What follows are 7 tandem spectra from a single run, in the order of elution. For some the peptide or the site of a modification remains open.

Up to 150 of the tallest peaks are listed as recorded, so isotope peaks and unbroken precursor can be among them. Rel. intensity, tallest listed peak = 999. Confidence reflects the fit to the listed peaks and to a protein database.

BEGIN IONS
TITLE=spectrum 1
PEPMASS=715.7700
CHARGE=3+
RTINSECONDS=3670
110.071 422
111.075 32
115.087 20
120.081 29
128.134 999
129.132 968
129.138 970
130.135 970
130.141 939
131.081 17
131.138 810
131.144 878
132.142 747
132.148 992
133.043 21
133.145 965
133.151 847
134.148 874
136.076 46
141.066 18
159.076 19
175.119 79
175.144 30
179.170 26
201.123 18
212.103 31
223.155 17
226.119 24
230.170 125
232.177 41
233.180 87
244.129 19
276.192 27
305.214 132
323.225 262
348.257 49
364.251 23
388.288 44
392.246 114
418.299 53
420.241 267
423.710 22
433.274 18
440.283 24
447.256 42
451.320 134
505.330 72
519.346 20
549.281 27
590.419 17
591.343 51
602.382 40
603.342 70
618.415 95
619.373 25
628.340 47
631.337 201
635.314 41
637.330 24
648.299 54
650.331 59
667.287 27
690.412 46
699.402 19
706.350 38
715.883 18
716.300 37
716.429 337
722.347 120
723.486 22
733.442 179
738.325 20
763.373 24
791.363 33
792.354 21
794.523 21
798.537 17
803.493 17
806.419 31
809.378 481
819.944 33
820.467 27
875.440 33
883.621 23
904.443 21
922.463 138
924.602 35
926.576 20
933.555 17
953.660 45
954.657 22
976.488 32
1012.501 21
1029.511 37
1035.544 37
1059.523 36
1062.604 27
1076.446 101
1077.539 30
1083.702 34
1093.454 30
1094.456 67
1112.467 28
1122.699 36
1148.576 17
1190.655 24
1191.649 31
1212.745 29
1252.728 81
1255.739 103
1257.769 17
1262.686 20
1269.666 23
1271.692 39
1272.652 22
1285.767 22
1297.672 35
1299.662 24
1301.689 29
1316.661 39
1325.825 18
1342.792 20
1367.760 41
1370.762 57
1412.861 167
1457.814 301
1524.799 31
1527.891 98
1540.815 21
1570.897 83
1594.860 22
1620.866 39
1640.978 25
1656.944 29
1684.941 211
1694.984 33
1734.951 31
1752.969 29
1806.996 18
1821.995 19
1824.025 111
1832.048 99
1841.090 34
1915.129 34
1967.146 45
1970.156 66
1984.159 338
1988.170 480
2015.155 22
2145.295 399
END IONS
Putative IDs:
  [+304.2071]-SLLN[+0.9840]SLEEAK[+304.2071]K[+304.2071] | 90%
From protein: Clusterin (Clu, P05371)
Order taken from the database: none
Peak annotations:
reporter ion: 128.134
reporter ion: 129.132
reporter ion: 129.138
reporter ion: 130.135
reporter ion: 130.141
reporter ion: 131.138
reporter ion: 131.144
reporter ion: 132.142
reporter ion: 132.148
reporter ion: 133.145
reporter ion: 133.151
reporter ion: 134.148
intact tag: 305.214
a1: 364.251
b1: 392.246
y1: 451.320
b2: 505.330
a3: 590.419
b3: 618.415
b4: 733.442
b5: 820.467
y2: 883.621
b6: 933.555
b7: 1062.604
y4: 1083.702
b8: 1191.649
y5: 1212.745
b9: 1262.686
y6: 1325.825
y7: 1412.861
y8: 1527.891
y9: 1640.978
b10: 1694.984
p: 2145.295

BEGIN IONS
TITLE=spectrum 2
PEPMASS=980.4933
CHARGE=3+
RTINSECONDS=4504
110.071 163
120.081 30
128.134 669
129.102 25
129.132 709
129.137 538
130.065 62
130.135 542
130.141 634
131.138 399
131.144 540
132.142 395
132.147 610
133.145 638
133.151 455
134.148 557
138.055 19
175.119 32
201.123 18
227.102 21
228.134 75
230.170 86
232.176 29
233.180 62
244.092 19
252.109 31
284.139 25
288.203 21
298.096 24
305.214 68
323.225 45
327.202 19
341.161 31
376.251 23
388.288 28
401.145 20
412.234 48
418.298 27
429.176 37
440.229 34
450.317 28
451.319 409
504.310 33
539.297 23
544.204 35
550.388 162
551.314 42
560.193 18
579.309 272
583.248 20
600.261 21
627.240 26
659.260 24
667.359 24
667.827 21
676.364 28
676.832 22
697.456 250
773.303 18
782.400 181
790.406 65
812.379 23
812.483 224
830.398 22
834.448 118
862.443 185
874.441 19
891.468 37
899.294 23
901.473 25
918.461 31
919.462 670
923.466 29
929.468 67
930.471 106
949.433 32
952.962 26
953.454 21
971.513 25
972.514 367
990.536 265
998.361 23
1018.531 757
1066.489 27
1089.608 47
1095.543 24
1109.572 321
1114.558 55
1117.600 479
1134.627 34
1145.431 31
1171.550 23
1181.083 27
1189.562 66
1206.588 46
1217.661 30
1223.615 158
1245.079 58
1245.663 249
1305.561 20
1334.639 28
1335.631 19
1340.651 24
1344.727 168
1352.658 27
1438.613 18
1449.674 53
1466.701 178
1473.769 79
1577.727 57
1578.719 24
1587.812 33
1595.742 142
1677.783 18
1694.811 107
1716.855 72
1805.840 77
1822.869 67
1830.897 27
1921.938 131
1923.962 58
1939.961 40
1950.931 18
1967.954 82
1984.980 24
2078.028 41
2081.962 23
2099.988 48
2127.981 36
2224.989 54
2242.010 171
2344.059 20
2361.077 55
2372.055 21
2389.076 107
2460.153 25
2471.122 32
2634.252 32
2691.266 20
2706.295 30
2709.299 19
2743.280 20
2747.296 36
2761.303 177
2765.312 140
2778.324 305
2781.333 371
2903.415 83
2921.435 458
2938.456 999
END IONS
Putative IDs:
  [+304.2071]-Q[-17.0265]YPWGVVQVENENHC[+57.0215]DFVK[+304.2071] | 75%
Peak annotations:
imm. H: 110.071
imm. F: 120.081
reporter ion: 128.134
reporter ion: 129.132
reporter ion: 129.137
reporter ion: 130.135
reporter ion: 130.141
reporter ion: 131.138
reporter ion: 131.144
reporter ion: 132.142
reporter ion: 132.147
reporter ion: 133.145
reporter ion: 133.151
reporter ion: 134.148
int(VQ): 228.134
int(EN): 244.092
int(NH): 252.109
int(PW): 284.139
int(HC[+57.0215]): 298.096
intact tag: 305.214
int(VVQ): 327.202
int(PWG): 341.161
int(PWGV): 440.229
y1: 451.319
int(PWGVV): 539.297
y2: 550.388
a2: 551.314
int(HC[+57.0215]DF): 560.193
b2: 579.309
int(PWGVVQ): 667.359
y8-H2O^2+: 667.827
b3: 676.364
y8^2+: 676.832
y3: 697.456
y4: 812.483
a4: 834.448
b4: 862.443
a5: 891.468
b5: 919.462
y13-NH3^2+: 952.962
y5: 972.514
a6: 990.536
b6: 1018.531
a7: 1089.608
y6: 1109.572
b7: 1117.600
y17^2+: 1181.083
y7-NH3: 1206.588
a8: 1217.661
y7: 1223.615
b18^2+: 1245.079
b8: 1245.663
y8-H2O: 1334.639
y8-H2O 13C: 1335.631
b9: 1344.727
y8: 1352.658
y9-NH3: 1449.674
y9: 1466.701
b10: 1473.769
y10-H2O: 1577.727
y10-H2O 13C: 1578.719
b11: 1587.812
y10: 1595.742
y11-NH3: 1677.783
y11: 1694.811
b12: 1716.855
y12-NH3: 1805.840
y12: 1822.869
b13: 1830.897
y13: 1921.938
a14: 1939.961
b14-NH3: 1950.931
b14: 1967.954
y15: 2078.028
a15: 2099.988
b15: 2127.981
b16-H2O: 2224.989
b17-H2O: 2372.055
b18-H2O: 2471.122

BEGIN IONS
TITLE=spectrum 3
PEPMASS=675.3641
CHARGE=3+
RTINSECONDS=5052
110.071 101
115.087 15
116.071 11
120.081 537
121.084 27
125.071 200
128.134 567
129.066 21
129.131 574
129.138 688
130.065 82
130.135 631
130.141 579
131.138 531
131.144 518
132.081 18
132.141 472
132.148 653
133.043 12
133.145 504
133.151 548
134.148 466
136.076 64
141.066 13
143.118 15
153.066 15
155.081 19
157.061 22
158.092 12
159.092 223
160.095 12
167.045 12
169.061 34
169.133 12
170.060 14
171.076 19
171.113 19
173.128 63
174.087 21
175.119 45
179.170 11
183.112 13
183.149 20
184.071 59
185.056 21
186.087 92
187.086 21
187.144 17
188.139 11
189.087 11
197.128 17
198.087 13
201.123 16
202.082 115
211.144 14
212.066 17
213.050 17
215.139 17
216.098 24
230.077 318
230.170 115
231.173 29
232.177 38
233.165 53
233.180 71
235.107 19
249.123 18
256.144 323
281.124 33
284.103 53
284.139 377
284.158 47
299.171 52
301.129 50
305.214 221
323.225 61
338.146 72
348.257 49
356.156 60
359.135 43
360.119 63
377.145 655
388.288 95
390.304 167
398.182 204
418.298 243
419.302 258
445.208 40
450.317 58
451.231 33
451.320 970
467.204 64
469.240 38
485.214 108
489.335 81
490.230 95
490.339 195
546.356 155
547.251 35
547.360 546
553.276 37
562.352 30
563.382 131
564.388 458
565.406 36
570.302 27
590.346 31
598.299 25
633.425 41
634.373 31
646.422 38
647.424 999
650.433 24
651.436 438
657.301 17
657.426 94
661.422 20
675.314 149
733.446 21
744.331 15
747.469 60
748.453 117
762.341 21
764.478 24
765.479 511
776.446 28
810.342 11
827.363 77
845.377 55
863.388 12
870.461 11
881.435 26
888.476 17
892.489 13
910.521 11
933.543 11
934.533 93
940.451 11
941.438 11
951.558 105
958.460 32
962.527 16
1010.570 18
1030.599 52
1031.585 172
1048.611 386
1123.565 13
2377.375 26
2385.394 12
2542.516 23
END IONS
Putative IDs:
  NDFIGQSTIPWNSLK[+304.2071] | 99%
From protein: 1-phosphatidylinositol 4,5-bisphosphate phosphodiesterase delta-1 (Plcd1, P10688)
Order taken from the database: N1-D2, Q6-S7, S13-L14
Peak annotations:
imm. F: 120.081
imm. F 13C: 121.084
reporter ion: 128.134
reporter ion: 129.131
reporter ion: 129.138
reporter ion: 130.135
reporter ion: 130.141
reporter ion: 131.138
reporter ion: 131.144
reporter ion: 132.141
reporter ion: 132.148
reporter ion: 133.145
reporter ion: 133.151
reporter ion: 134.148
int(IG-CO): 143.118
int(GQ-CO): 158.092
imm. W: 159.092
imm. W 13C: 160.095
int(ST-H2O): 171.076
int(IG): 171.113
int(SL-CO): 173.128
int(SL-H2O): 183.112
int(IP-CO): 183.149
int(GQ): 186.087
int(TI-CO): 187.144
int(ST): 189.087
int(TI-H2O): 197.128
int(QS-H2O): 198.087
int(SL): 201.123
a2: 202.082
int(IP): 211.144
b2-H2O: 212.066
b2-NH3: 213.050
int(TI): 215.139
int(QS): 216.098
b2: 230.077
int(PW-CO): 256.144
int(PW): 284.139
int(IGQ): 299.171
int(WN): 301.129
intact tag: 305.214
b3-H2O: 359.135
b3-NH3: 360.119
b3: 377.145
int(PWN): 398.182
y1: 451.320
int(PWNS): 485.214
b4: 490.230
b5: 547.251
int(PWNSL): 598.299
y3-H2O: 633.425
y3: 651.436
b6-H2O: 657.301
b7-H2O: 744.331
y4-H2O: 747.469
y4-NH3: 748.453
b7: 762.341
y4: 765.479
b8-H2O: 845.377
b8: 863.388
y5-H2O: 933.543
y5-NH3: 934.533
y5: 951.558
b9-H2O: 958.460
y6-H2O: 1030.599
y6-NH3: 1031.585
y6: 1048.611

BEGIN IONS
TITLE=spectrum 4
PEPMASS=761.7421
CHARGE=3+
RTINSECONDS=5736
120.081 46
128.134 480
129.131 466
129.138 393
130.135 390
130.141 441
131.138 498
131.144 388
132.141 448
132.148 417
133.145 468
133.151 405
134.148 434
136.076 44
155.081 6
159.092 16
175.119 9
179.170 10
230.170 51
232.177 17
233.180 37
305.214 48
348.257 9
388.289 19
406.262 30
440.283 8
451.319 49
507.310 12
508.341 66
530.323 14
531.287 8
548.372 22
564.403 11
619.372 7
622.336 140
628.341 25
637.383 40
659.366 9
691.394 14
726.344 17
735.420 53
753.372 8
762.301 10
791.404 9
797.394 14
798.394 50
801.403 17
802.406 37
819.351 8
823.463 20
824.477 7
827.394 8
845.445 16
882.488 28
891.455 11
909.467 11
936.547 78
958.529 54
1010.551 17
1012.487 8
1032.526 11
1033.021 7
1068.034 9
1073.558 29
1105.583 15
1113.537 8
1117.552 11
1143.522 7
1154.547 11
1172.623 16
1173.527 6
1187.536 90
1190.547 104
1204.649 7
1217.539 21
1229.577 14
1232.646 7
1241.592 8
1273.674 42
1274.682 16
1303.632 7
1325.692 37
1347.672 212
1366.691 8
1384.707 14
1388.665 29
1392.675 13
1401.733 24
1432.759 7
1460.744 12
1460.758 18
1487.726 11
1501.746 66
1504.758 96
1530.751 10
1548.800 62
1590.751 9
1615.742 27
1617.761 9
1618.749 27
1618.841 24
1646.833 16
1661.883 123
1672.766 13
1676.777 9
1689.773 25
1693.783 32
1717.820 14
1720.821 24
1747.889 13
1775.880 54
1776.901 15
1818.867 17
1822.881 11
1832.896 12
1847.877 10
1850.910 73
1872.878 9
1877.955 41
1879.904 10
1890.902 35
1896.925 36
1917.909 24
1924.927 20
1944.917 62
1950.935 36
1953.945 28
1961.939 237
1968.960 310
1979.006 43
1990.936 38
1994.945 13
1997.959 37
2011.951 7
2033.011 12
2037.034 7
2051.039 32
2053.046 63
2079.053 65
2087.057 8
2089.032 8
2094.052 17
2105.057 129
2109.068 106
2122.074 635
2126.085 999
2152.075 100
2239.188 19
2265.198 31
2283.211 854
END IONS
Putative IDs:
  [+304.2071]-TTDIFQTVDLWEGK[+304.2071] + a sodium ion in place of a proton (+21.982 Da) (site open) | 90%
Peak annotations:
imm. F: 120.081
reporter ion: 128.134
reporter ion: 129.131
reporter ion: 129.138
reporter ion: 130.135
reporter ion: 130.141
reporter ion: 131.138
reporter ion: 131.144
reporter ion: 132.141
reporter ion: 132.148
reporter ion: 133.145
reporter ion: 133.151
reporter ion: 134.148
imm. W: 159.092
intact tag: 305.214
b1: 406.262
y1: 451.319
b2: 507.310
y2: 508.341
y3-H2O: 619.372
b3: 622.336
y3: 637.383
b4: 735.420
y4: 823.463
b5: 882.488
y5: 936.547
b6: 1010.551
y6: 1073.558
y7: 1172.623
y8: 1273.674
y8 13C: 1274.682
b9: 1347.672
y9-NH3: 1384.707
y9: 1401.733
a10: 1432.759
b10: 1460.758
y10: 1548.800
a11: 1618.841
b11: 1646.833
y11: 1661.883
a12: 1747.889
b12: 1775.880
b13: 1832.896
y13: 1877.955
p: 2283.211

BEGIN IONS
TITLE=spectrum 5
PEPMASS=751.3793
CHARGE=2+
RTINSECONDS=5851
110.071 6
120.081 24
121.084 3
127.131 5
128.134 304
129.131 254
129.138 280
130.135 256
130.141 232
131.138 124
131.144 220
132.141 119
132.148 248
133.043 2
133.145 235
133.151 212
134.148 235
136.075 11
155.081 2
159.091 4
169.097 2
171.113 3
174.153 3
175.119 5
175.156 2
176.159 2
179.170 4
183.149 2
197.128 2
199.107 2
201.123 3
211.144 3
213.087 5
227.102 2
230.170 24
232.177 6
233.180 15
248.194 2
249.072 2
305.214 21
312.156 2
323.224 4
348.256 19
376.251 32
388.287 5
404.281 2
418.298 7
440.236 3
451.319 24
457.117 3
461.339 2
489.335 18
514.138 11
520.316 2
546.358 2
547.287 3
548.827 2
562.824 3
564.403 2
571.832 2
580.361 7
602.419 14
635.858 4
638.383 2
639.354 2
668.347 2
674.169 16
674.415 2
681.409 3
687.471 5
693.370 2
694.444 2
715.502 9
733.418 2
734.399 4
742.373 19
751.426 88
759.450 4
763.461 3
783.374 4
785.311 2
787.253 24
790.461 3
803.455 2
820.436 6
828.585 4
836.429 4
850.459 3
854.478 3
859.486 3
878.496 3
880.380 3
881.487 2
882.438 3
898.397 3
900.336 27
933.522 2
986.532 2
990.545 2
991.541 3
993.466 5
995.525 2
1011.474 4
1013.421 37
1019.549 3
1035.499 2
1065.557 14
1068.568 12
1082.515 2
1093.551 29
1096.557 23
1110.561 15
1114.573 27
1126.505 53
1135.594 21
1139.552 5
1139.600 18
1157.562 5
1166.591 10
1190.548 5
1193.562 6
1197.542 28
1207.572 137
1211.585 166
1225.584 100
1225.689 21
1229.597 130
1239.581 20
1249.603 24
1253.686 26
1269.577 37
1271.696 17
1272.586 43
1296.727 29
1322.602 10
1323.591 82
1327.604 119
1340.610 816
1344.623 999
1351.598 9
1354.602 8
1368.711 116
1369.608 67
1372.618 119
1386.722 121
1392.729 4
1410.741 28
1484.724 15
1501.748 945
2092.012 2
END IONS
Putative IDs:
  [+304.2071]-ALLLLC[+57.0215]GGEDD, carrying a sodium ion in place of a proton (+21.982 Da) at an undetermined site | 40%
Peak annotations:
reporter ion: 127.131
reporter ion: 128.134
reporter ion: 129.131
reporter ion: 129.138
reporter ion: 130.135
reporter ion: 130.141
reporter ion: 131.138
reporter ion: 131.144
reporter ion: 132.141
reporter ion: 132.148
imm. C(cam): 133.043
reporter ion: 133.145
reporter ion: 133.151
reporter ion: 134.148
y2: 249.072
intact tag: 305.214
a1: 348.256
b1: 376.251
y4: 457.117
a2: 461.339
b2: 489.335
y5: 514.138
b3: 602.419
y6: 674.169
b4: 715.502
p-H2O^2+: 742.373
y7: 787.253
b5: 828.585
y8: 900.336
y9: 1013.421
y10: 1126.505
a9: 1225.689
b9: 1253.686
b10: 1368.711
p: 1501.748

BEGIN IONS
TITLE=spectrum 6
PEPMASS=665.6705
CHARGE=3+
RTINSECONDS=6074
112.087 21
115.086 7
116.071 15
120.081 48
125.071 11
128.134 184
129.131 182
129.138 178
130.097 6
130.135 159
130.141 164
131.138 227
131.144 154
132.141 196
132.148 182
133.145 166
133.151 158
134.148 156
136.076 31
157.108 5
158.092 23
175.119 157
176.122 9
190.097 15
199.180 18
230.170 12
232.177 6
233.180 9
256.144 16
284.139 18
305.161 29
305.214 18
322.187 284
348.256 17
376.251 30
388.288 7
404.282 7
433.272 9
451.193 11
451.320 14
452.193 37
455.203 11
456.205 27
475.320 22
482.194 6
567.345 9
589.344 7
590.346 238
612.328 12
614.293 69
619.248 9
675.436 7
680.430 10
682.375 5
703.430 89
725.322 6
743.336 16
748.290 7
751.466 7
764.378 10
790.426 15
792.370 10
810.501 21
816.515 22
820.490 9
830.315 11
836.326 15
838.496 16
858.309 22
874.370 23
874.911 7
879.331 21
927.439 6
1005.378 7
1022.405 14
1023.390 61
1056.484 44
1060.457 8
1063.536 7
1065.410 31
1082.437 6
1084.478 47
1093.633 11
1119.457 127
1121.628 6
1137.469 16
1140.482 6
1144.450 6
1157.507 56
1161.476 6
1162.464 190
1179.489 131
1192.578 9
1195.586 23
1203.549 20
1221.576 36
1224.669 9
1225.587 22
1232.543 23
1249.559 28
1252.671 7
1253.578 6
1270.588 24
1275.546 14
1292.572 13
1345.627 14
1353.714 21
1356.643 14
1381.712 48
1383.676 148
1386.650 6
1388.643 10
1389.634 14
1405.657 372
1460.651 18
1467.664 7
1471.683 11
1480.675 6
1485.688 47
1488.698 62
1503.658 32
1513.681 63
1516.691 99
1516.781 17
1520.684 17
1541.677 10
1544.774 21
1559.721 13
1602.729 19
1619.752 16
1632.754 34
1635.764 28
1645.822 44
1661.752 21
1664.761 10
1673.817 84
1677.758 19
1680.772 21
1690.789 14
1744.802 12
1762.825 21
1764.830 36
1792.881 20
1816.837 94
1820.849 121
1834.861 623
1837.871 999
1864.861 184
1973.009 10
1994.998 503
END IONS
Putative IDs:
  [+304.2071]-AVDLIPWMEYEFR + a sodium ion in place of a proton (+21.982 Da) (site open) | 90%
From protein: Contactin-1 (Cntn1, Q63198)
Peak annotations:
imm. R-NH3: 112.087
imm. F: 120.081
reporter ion: 128.134
reporter ion: 129.131
reporter ion: 129.138
reporter ion: 130.135
reporter ion: 130.141
reporter ion: 131.138
reporter ion: 131.144
reporter ion: 132.141
reporter ion: 132.148
reporter ion: 133.145
reporter ion: 133.151
reporter ion: 134.148
imm. Y: 136.076
y1-H2O: 157.108
y1-NH3: 158.092
y1: 175.119
y1 13C: 176.122
y2-NH3: 305.161
intact tag: 305.214
y2: 322.187
a1: 348.256
b1: 376.251
b2: 475.320
b3: 612.328
y4: 614.293
y5-H2O: 725.322
y5: 743.336
a5: 810.501
b5-H2O: 820.490
b5: 838.496
y6: 874.370
y7: 1060.457
a7: 1093.633
b7: 1121.628
y8-NH3: 1140.482
y8: 1157.507
a8: 1224.669
b8: 1252.671
y9: 1270.588
a9: 1353.714
b9: 1381.712
y10: 1383.676
y11-NH3: 1503.658
a10: 1516.781
y11: 1520.684
b10: 1544.774
y12-NH3: 1602.729
y12: 1619.752
a11: 1645.822
b11: 1673.817
p: 1994.998

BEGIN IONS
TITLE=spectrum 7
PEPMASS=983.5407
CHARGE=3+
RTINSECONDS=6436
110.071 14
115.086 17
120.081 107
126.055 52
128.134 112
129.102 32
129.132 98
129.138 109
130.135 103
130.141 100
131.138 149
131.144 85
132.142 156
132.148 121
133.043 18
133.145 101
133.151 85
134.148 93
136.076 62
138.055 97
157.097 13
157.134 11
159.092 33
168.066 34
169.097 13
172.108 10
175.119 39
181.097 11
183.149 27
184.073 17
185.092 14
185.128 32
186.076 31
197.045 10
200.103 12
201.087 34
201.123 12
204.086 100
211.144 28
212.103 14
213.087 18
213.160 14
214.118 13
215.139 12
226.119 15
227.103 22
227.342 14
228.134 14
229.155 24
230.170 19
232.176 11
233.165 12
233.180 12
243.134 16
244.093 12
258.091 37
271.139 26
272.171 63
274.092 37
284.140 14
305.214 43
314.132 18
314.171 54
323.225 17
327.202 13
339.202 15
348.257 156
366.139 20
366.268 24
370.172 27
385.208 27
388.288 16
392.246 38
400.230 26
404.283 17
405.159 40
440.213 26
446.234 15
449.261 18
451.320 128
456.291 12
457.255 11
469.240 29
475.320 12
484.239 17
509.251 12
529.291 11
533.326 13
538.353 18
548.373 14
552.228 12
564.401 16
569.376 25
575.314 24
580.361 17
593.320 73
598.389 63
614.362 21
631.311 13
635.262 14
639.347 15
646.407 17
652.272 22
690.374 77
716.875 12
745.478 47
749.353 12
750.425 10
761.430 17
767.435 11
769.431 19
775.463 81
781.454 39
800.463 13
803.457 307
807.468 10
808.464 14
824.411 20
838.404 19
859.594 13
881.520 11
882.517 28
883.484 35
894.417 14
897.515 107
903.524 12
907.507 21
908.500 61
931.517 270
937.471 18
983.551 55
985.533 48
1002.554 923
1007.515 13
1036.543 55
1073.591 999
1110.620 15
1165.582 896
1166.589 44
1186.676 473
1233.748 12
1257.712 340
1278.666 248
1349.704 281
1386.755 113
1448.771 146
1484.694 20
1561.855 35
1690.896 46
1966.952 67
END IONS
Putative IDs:
  [+304.2071]-SGSGPIQAALAELVALPC[+57.0215]FFTLQPR selected as M+1 | 99%
From protein: Neurocan core protein (Ncan, P55067)
Order taken from the database: G2-G4, P17-C18, T21-L22
Peak annotations:
imm. F: 120.081
reporter ion: 128.134
reporter ion: 129.132
reporter ion: 129.138
reporter ion: 130.135
reporter ion: 130.141
reporter ion: 131.138
reporter ion: 131.144
reporter ion: 132.142
reporter ion: 132.148
imm. C(cam): 133.043
reporter ion: 133.145
reporter ion: 133.151
reporter ion: 134.148
int(AL-CO): 157.134
int(QA-CO): 172.108
y1: 175.119
int(PI-CO): 183.149
int(AL): 185.128
int(QA): 200.103
int(AE): 201.087
int(PI): 211.144
int(LV): 213.160
int(TL): 215.139
int(QP): 226.119
int(EL): 243.134
int(PC[+57.0215]): 258.091
int(QAA): 271.139
y2: 272.171
intact tag: 305.214
int(LAE): 314.171
int(AALA): 327.202
int(PIQ): 339.202
int(ALAE): 385.208
b1: 392.246
y3: 400.230
int(PC[+57.0215]F): 405.159
int(PC[+57.0215]FF): 552.228
b4-H2O: 575.314
b4: 593.320
y5: 614.362
b5: 690.374
y6: 761.430
a6: 775.463
b6: 803.457
a7: 903.524
y7: 908.500
b7: 931.517
b8-NH3: 985.533
b8: 1002.554
b9: 1073.591
y9: 1165.582
y9 13C: 1166.589
b10: 1186.676
b11: 1257.712
y10: 1278.666
y11: 1349.704
b12: 1386.755
y12: 1448.771
y13: 1561.855
y14: 1690.896

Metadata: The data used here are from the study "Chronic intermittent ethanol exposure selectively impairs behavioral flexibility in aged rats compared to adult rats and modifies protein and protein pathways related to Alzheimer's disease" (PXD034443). Sampled organism(s): Rattus norvegicus. Recorded for this sample: material: hippocampus; time: aged (70 weeks old at start); tmt mix: ethanol gavage and water gavage rats; fraction: 17. The proteins had been digested by trypsin. Data were collected on Q Exactive HF.